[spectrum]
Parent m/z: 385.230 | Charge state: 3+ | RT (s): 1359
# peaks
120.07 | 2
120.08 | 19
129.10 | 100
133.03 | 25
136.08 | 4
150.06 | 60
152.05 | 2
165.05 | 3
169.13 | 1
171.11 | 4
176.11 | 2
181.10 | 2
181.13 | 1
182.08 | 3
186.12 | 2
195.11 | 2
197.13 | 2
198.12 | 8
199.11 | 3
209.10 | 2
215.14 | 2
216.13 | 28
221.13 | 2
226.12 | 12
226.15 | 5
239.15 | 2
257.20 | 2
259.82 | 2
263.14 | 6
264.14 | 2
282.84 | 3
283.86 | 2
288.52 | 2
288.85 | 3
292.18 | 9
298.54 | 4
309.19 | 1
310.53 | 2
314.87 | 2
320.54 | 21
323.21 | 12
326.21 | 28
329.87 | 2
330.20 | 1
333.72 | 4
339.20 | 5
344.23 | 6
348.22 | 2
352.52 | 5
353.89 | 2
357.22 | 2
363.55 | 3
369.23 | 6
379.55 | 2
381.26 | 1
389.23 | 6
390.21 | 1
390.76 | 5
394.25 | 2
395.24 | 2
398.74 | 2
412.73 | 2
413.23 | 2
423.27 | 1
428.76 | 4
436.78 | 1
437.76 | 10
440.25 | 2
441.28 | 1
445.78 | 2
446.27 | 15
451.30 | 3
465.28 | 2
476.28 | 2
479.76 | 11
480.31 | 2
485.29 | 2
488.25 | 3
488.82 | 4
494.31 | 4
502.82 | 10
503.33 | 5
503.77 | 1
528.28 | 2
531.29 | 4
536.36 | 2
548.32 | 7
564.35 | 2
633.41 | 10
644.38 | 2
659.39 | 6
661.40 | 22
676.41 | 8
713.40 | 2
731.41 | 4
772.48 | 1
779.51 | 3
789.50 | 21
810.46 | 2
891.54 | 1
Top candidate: SKKPPKPQLM [99%]
Share of listed intensity explained: 37%
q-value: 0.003
Cleavage: one end was not made by the enzyme
Annotation:
y(1) 150.06
b(2) 216.13
b(3)-H2O 326.21
internal PPKPQL 661.40
b(8) 2+ 446.27
internal KPP 323.21
b(9) 2+ 502.82
b(8)-NH3 2+ 437.76
b(2)-H2O 198.12
internal PPKPQ 548.32
b(3) 344.23
y(2) 263.14
b(6) 2+ 333.72
b(9)-NH3 2+ 494.31
y(4) 488.25
internal KKPP 451.30
b(2)-NH3 199.11
y(7) 810.46
parent-NH3 3+ 379.55
internal PKPQL 564.35
y(6) 713.40
b(4)-H2O 423.27
b(8) 891.54
b(4) 441.28

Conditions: Species sampled: Homo sapiens. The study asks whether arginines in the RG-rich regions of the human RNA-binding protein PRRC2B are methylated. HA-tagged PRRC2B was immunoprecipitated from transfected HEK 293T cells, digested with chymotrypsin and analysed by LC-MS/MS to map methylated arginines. Recorded for this sample: strain: HEK 293T; extract: chymotrypsin digest. Digestion of the proteins employed chymotrypsin. The mass spectrometer used was Q Exactive, with HCD as the fragmentation method.